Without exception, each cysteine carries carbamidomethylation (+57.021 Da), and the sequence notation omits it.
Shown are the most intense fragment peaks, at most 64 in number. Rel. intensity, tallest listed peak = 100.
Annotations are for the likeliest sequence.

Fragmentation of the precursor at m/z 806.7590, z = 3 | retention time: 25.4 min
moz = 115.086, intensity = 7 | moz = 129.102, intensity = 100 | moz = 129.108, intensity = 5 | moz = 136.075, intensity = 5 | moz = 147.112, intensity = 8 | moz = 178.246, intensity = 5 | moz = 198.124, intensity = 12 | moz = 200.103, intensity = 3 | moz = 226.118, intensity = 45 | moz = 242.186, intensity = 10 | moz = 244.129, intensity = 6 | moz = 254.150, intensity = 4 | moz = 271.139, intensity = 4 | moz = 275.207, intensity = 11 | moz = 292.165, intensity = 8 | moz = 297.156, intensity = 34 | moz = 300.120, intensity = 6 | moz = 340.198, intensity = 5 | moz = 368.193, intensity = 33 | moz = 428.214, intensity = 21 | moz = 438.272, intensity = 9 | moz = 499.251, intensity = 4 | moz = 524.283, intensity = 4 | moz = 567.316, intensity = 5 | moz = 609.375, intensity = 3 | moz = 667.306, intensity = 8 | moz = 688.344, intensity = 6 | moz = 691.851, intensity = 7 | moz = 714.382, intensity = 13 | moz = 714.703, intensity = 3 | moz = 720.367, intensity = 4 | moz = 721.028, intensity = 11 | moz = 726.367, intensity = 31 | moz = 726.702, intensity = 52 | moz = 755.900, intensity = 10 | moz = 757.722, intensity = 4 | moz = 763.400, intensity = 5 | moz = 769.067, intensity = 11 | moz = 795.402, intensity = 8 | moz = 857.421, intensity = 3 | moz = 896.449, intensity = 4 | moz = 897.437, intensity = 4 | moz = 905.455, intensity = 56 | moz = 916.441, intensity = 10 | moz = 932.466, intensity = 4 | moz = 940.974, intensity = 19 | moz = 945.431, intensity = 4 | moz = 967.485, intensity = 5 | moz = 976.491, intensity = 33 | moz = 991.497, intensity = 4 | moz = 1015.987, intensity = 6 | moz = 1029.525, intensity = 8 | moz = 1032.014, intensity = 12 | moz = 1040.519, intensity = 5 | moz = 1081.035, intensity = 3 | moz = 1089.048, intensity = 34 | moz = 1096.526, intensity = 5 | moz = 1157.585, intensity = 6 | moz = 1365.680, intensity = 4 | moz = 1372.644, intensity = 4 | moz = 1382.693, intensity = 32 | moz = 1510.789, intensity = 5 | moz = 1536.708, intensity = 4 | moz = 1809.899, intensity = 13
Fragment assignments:
147.112  y(1)+
275.207  y(2)+
438.272  y(3)+
567.316  y(4)+
714.382  y(5)+
916.441  y(7)+
1029.525  y(8)+
1157.585  y(9)+
1382.693  y(11)+
691.851  y(11)++
1510.789  y(12)+
755.900  y(12)++
1809.899  y(15)+
905.455  y(15)++
940.974  y(16)++
976.491  y(17)++
1040.519  y(18)++
1089.048  y(19)++
726.367  y(19)+++
769.067  y(20)+++
242.186  b(2)+
609.375  b(6)+
129.102  y(1)-H2O+
1365.680  y(11)-NH3+
896.449  y(15)-H2O++
932.466  y(16)-NH3++
967.485  y(17)-H2O++
1032.014  y(18)-NH3++
198.124  PQ-CO internal
200.103  QA internal
226.118  PQ internal
244.129  DK internal
271.139  QAA internal
292.165  YK internal
297.156  PQA internal
300.120  PSD internal
368.193  PQAA internal
428.214  PSDK internal
136.075  Y immonium
726.702  y(19)+++ 13C
Proposed peptides:
1. IKPQAAPSDKPQQLSDFEYKK (99%)
Modified residues: none
Formula: C109H172N28O34
Calculated mass: 2417.2591 Da
Share of listed intensity explained: 85%
Backbone bonds with an ion: 16 of 20
Neutral mass: 2417.255 Da

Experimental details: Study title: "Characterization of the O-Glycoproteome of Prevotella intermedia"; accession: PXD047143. Material from Prevotella intermedia ATCC 25611 = DSM 20706 was analysed. Sample conditions: strain: ATCC 25611. The peptides come from proteins digested with trypsin. Source instrument: Orbitrap Fusion Lumos.